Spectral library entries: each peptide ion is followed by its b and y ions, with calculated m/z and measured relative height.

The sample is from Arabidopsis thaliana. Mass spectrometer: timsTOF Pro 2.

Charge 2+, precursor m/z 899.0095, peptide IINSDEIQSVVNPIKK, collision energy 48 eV
341.22[75] "b3"
485.34[47] "y4"
599.39[59] "y5"
672.32[51] "b6"
698.46[59] "y6"
785.40[100] "b7"
797.52[39] "y7"
884.56[59] "y8"
1012.61[44] "y9"
1099.56[49] "b10"
1125.70[41] "y10"
1456.80[47] "y13"

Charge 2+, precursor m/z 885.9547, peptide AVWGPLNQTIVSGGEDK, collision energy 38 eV
414.21[49] "b4"
505.23[82] "y5"
592.26[100] "y6"
624.35[94] "b6"
691.33[89] "y7"
738.39[86] "b7"
804.41[41] "y8"
866.45[72] "b8"
905.46[59] "y9"
1033.52[49] "y10"
1080.58[55] "b10"
1147.56[53] "y11"
1179.65[56] "b11"
1357.70[42] "y13"
1414.72[48] "y14"

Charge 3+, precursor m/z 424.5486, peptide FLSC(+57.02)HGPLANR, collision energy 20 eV
261.16[58] "b2"
360.20[67] "y3"
382.71[87] "y7^2"
506.24[100] "y9^2"
562.79[95] "y10^2"
570.34[45] "y5"
627.36[44] "y6"
764.42[57] "y7"
924.45[66] "y8"

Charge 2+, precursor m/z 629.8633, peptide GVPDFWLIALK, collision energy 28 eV
331.23[50] "y3"
444.32[65] "y4"
557.40[36] "y5"
743.48[93] "y6"
890.55[100] "y7"
1005.58[85] "y8"
1102.63[64] "y9"

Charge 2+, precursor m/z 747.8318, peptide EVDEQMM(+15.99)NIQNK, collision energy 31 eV
389.21[100] "y3"
601.25[80] "b5"
616.34[79] "y5"
763.38[50] "y6"
879.32[81] "b7"
894.42[51] "y7"
1022.48[40] "y8"
1234.51[64] "b10"